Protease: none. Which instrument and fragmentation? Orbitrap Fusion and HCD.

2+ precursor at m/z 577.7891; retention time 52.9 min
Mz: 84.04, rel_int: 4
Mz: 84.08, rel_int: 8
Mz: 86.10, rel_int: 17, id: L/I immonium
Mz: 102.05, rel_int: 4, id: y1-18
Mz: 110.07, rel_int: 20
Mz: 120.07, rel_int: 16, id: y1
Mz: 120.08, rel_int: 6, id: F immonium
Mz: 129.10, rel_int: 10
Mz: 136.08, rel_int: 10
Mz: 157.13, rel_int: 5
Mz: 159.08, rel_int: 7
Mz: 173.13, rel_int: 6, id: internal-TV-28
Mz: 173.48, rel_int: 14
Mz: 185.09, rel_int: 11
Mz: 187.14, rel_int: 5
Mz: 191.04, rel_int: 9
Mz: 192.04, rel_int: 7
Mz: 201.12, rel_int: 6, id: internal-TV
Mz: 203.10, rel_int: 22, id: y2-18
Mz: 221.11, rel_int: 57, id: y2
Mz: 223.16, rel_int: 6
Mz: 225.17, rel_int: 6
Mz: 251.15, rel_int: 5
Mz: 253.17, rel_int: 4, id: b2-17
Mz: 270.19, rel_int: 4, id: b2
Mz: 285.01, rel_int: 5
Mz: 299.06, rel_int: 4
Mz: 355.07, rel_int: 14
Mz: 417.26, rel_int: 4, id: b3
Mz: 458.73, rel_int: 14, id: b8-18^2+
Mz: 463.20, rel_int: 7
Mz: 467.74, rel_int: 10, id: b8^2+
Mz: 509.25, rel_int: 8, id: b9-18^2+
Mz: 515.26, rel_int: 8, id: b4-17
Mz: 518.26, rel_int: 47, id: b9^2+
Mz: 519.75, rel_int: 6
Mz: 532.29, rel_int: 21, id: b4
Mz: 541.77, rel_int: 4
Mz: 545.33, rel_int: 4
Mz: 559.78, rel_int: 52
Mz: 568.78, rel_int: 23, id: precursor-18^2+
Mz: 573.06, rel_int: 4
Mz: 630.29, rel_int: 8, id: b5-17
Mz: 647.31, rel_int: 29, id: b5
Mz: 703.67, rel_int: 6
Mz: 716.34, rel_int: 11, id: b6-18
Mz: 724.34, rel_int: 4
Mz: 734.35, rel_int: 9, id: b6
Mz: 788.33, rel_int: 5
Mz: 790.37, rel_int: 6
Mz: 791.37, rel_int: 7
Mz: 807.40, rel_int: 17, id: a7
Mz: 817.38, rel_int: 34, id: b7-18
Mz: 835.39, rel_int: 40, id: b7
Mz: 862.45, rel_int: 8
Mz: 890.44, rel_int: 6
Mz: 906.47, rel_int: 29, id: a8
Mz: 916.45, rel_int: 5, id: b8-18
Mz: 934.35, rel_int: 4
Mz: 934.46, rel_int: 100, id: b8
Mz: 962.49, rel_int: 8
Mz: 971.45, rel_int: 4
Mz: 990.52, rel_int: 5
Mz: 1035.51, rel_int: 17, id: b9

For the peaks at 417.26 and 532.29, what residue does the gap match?
Gap 115.03: aspartate (D), residue mass 115.03.

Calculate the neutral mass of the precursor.
Neutral mass: 1153.564 Da; formula: (m/z − 1.00728) × 2.

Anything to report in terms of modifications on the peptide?
Negative.

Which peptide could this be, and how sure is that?
* RLFDDSTVTT (very high)

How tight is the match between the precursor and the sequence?
The calculated m/z is 577.7880, so the error is +1.8 ppm.

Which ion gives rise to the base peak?
m/z 934.46: b8, the first 8 residues (RLFDDSTV), charge 1+.

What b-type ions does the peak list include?
b2, b3, b4, b5, b6, b7, b8 and b9.